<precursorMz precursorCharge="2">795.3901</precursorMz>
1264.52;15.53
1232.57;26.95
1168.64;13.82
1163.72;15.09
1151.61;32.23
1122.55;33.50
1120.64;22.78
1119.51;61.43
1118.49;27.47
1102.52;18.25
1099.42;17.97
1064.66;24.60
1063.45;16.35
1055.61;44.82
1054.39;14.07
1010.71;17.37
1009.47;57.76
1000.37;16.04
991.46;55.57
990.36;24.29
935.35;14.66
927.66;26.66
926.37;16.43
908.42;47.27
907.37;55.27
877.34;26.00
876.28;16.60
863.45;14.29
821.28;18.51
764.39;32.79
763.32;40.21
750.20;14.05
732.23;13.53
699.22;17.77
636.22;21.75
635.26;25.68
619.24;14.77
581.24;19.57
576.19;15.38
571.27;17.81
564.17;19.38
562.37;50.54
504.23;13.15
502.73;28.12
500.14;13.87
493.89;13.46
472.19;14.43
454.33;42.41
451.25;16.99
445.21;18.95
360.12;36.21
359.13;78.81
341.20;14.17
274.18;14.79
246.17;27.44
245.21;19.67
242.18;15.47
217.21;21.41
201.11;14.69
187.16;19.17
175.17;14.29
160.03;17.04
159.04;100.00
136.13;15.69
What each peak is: 159.04 W immonium; 175.17 y1; 359.13 b3; 451.25 y3; 472.19 b4; 564.17 y4; 635.26 y5; 763.32 y6; 876.28 y7; 990.36 y8; 1009.47 b9-NH3; 1118.49 y9; 1122.55 b10-NH3
Top hit: DGWIQNLQALM(+15.99)ER
Posterior probability: 99%
Mods: oxidation on M11 | Molecular formula: C68H108N20O22S | Monoisotopic mass: 1588.7668 Da | Intensity explained: 28% | Species: Homo sapiens | Precursor neutral mass: 1588.766 Da | Residues the ladder does not order: D1-W3, M11-E12

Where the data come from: The study covers Homo sapiens and Human coronavirus OC43. Sample conditions: strain: HEK293; material: cells. Digested with trypsin. How were the spectra acquired? On Orbitrap Fusion Lumos, using HCD. The fragment scans are low resolution (about ±0.5 m/z).